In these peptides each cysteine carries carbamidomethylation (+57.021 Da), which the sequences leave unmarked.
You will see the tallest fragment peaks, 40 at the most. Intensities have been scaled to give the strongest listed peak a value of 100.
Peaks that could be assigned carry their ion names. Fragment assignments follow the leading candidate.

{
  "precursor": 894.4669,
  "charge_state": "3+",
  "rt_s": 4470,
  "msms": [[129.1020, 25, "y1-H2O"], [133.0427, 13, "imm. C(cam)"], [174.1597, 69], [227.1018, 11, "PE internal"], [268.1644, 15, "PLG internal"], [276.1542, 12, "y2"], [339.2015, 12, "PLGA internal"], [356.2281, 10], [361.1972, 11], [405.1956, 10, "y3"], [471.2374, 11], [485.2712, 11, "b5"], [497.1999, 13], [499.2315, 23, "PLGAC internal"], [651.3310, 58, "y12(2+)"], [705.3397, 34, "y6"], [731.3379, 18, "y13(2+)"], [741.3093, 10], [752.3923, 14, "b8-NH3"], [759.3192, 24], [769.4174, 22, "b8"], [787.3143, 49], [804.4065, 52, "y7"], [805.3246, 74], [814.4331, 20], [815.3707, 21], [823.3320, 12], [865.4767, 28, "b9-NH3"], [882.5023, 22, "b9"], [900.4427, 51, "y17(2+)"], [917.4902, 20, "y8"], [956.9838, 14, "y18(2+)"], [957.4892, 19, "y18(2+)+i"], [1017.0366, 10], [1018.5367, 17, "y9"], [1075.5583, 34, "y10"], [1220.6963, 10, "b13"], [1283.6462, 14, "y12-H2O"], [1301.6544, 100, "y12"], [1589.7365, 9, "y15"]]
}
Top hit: ASLNVGNILPLGACPEGTIVSNVEEK (confidence 99%)
Mods: only the fixed ones
Chemical formula: C115H193N31O40S
Theoretical neutral mass: 2680.3742 Da
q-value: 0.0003
Organism: Candida albicans
Precursor neutral mass: 2680.379 Da

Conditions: The sample is from Candida albicans. Proteomic identification of proteins carried by extracellular vesicles isolated from 48-h biofilms of Candida albicans, used to study the vesicles' roles in caspofungin tolerance, biofilm detachment and proteolytic activity. The deposited run covers vesicles from strain SC5314. Recorded for this sample: strain: SC5314; material: biofilm-derived extracellular vesicles; medium: RPMI 1640 with HEPES; time: 48 h biofilm growth. The digesting enzyme was trypsin. Data acquired on Q Exactive HF.